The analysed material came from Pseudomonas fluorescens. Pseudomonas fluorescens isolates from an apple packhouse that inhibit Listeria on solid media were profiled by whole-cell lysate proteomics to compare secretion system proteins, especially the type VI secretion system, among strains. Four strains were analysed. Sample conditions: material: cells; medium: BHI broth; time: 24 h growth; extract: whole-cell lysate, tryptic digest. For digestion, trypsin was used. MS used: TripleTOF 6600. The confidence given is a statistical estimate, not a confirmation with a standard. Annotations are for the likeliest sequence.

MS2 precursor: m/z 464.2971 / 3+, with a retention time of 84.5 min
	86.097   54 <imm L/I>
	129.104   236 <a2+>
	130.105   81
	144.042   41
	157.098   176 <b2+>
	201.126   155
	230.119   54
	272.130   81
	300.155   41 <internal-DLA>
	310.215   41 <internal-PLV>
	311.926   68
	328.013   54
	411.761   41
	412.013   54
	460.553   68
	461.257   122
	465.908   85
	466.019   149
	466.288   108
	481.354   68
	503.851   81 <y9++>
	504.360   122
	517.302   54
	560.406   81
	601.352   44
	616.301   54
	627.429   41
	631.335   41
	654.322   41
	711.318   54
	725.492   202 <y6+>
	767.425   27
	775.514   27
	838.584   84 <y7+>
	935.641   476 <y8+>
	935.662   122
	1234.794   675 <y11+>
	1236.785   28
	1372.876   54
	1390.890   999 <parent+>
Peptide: GVDLAPLVKPLLR
Assignment confidence: 45%
Other contenders: GVDLAPIVKPLLR 45%
The sequence fits with Ile and with Leu.